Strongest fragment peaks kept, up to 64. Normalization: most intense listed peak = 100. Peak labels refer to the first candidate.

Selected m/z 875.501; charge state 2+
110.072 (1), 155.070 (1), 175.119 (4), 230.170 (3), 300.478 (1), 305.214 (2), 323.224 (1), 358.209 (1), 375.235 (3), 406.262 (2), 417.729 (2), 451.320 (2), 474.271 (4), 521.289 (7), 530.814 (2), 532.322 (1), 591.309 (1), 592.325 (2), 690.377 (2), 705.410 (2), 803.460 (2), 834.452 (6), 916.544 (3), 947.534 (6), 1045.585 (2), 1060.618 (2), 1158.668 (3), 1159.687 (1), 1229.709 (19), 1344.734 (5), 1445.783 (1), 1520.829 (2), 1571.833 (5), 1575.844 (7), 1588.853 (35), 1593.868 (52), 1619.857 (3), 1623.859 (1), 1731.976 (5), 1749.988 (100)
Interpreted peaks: 175.12 (y1 +R); 375.24 (y3 +LS); 591.31 (y5 +SE); 690.38 (y6 +V); 803.46 (y7 +L); 916.54 (y8 +L); 1045.59 (y9 +E); 1158.67 (y10 +L); 1229.71 (y11 +A); 1344.73 (y12 +D); 406.26 (b1 +[TMTpro]-T); 521.29 (b2 +D); 592.33 (b3 +A); 705.41 (b4 +L); 834.45 (b5 +E); 947.53 (b6 +L); 1060.62 (b7 +L); 1159.69 (b8 +V); 358.21 (y3-NH3); 1749.99 (parent); 305.21 (cleaved tag)
Peptide call: [TMTpro]-TDALELLVSELSR, high, 99%
PTMs: a TMTpro tag on the N-terminus; Chemical formula: C70[13C]7H133N17[15N]2O26; Calculated monoisotopic mass: 1748.9845 Da; Bonds covered: 10 of 12; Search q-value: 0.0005; Protein: Golgin subfamily B member 1-like (LOC103068168, A0A9F5J1U6)

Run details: The sample under study is from Python bivittatus. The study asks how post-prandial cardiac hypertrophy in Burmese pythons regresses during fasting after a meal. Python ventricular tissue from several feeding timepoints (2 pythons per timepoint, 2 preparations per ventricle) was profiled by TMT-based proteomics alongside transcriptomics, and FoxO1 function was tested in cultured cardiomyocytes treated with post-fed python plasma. Experimental condition: material: heart ventricle tissue; mixed: pooled feeding timepoints (TMT multiplex). Enzyme used for proteolysis: trypsin. Mass spectrometer used: Q Exactive HF-X. Multiply charged fragments may be listed at their singly charged m/z, since the data were charge-deconvoluted.